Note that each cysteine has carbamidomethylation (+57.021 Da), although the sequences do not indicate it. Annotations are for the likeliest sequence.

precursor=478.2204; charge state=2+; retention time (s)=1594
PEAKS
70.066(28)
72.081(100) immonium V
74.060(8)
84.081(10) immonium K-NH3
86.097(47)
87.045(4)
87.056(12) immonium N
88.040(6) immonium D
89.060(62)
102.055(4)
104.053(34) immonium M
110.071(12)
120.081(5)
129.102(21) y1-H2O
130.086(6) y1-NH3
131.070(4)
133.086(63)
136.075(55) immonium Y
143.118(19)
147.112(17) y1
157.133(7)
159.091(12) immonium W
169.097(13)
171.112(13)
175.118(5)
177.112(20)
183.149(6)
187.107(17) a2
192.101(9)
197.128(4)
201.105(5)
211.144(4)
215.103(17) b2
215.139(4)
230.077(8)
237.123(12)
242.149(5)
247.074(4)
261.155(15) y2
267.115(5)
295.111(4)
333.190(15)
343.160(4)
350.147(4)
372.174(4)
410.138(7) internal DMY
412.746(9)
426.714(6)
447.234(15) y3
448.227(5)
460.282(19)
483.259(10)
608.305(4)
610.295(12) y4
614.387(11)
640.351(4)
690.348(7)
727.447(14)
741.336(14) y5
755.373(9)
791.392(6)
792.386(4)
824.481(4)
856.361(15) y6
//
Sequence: VDMYWNK (very strong)
Modifications: none; Elemental formula: C44H62N10O12S; Calculated monoisotopic mass: 954.4269 Da; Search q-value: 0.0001; Protein: Eukaryotic translation initiation factor 2A (NEZAVI_LOCUS12015, A0A9P0MQE8); Position in protein: 221-227; Taxon: Nezara viridula; Precursor neutral mass: 954.426 Da

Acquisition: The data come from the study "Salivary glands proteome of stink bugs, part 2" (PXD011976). The sample material stems from Nezara viridula. The sample: material: salivary glands; sex and stage: mature female; extract: soluble protein extract, trypsin digest. Proteolytic enzyme: trypsin. Acquired on Q Exactive Plus.